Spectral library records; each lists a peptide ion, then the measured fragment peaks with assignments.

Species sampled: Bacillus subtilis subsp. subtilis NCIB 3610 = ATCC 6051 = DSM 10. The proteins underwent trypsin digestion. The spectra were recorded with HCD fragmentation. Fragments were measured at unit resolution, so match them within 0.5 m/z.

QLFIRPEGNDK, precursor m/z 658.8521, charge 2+
204.18 60
209.11 61
213.12 111
214.24 457 a2
224.11 109 b2-H2O
233.05 72
242.12 166 b2
243.10 56
244.11 159 y2-H2O
246.08 80
249.18 61
253.19 109
261.02 63
262.16 154 y2
300.15 63
343.21 66
357.25 56
360.19 147
372.13 96 b3-NH3
376.03 53 y3
389.09 112 b3
399.21 113
400.08 82
413.21 101
414.28 159
417.35 60
433.10 115 y4
456.92 56
468.12 63
484.11 55 b4-H2O
485.14 110 b4-NH3
489.28 84
496.17 99
507.16 58
513.08 168
538.42 53 y9^2
575.19 56
577.28 54
594.92 97 y10^2
613.24 58
615.72 81
624.23 80
641.34 280 b5-NH3 or y6-H2O
642.31 131
650.26 999
798.34 96 y7-NH3
815.55 104 y7
884.29 62 b7
928.36 90 y8
929.36 144
947.30 77
991.68 65
1012.31 65
1038.59 79 b9-NH3
1040.44 92
1057.53 68 y9-H2O
1058.64 81
1075.51 353 y9
1076.52 118 y9 13C
1153.56 128 b10-NH3
1154.58 67 b10-NH3 13C
1170.63 107 b10
1171.54 72
1189.52 79
Assignment confidence: 99%